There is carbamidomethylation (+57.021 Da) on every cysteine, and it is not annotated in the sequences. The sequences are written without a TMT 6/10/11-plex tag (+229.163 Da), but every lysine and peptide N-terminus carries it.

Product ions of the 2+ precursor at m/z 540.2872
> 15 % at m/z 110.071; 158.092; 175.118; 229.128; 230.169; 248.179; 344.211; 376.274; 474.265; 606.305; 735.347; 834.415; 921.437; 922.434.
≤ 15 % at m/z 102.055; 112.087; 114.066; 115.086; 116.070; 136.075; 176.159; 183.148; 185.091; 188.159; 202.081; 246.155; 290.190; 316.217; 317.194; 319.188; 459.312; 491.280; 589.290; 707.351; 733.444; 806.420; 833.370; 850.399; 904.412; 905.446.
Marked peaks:
175.12: y1 +R
246.16: y2 +A
474.27: y4 +EV
589.29: y5 +D
344.21: b1 +N
491.28: b2 +F
606.31: b3 +D
735.35: b4 +E
834.42: b5 +V
905.45: b6 +A
158.09: y1-NH3
229.13: y2-NH3
316.22: a1
707.35: a4
806.42: a5
102.06: imm E
112.09: imm R-NH3
230.17: intact tag
Plausible peptides:
  NFDEVAR (prob. 0.98)
Precursor error: -1.1 ppm
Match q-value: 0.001
From protein: Protein disulfide-isomerase (NEMVEDRAFT_v1g118540, A7SHH5)
Protein positions: 373-379
Species: Nematostella vectensis
Residues whose order the peaks leave open: none

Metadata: In terms of species, the sample is from Nematostella vectensis. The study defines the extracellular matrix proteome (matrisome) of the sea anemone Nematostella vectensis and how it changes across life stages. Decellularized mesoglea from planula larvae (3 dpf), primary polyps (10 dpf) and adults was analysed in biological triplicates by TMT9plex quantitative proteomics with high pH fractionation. Sample details: material: decellularized mesoglea (extracellular matrix). The proteins had been digested by trypsin. The data come from Q Exactive.